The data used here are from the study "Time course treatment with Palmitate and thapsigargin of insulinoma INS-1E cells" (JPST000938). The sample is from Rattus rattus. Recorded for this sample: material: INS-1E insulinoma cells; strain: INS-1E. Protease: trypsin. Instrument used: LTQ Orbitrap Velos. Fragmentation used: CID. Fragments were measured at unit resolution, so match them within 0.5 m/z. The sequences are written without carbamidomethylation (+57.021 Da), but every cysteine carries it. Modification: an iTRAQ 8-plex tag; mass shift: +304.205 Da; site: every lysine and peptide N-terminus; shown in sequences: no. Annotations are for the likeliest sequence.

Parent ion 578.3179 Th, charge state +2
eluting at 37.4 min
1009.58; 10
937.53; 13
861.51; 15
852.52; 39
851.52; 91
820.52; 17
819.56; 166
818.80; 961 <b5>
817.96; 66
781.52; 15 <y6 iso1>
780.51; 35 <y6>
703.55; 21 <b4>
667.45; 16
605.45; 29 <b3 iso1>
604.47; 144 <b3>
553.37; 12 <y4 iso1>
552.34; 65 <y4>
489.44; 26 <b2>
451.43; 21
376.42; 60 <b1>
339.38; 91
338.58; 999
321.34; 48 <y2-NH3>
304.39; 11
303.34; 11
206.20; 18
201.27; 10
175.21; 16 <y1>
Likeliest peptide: ALDVDYR (confident)
Modified residues: only the fixed ones | Explained intensity: 47% | Bond coverage: 6 of 6 | Source protein: Crooked neck-like protein 1 (Crnkl1, P63155) | Protein positions: 107-113 | Stretches of unproven order: none